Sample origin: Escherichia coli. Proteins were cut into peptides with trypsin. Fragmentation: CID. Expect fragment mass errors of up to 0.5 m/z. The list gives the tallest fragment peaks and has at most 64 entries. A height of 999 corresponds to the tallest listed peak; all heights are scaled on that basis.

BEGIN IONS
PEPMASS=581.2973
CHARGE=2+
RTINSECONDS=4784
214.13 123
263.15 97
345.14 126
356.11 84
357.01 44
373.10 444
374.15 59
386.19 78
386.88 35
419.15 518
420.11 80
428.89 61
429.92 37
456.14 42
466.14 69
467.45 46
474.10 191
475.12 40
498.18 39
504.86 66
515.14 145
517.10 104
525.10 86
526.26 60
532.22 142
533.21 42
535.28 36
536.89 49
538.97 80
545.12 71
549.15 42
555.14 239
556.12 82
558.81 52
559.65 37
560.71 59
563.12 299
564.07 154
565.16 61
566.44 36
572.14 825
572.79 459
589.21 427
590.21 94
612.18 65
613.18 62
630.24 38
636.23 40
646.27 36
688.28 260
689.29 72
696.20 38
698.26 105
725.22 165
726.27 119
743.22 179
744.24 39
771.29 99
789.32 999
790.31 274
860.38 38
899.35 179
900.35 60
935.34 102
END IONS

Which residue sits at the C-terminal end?
Methionine (M)

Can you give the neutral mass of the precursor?
M = (m/z − 1.00728) × 2 = 1160.580 Da.

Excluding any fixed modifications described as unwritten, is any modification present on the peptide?
Yes, specifically oxidation on M9.

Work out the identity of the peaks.
263.15  y2
345.14  a2 or y6(2+)
373.10  b2
374.15  b2 isotope
419.15  y3
420.11  y3 isotope
456.14  b3-H2O
474.10  b3
475.12  b3 isotope
515.14  y4-NH3
532.22  y4
533.21  y4 isotope
555.14  b4-H2O
556.12  b4-H2O isotope
572.14  prec-H2O(2+)
589.21  y5
590.21  y5 isotope
612.18  b5-H2O
630.24  b5
688.28  y6
689.29  y6 isotope
725.22  b6-H2O
743.22  b6
744.24  b6 isotope
771.29  y7-H2O
789.32  y7
790.31  y7 isotope
899.35  b7
900.35  b7 isotope

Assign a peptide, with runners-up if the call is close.
1. WWTVGIRPM(+15.99)	strong, 95%

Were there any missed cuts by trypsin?
Missed cleavages: none.

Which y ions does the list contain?
y2, y3, y4, y5, y6 and y7.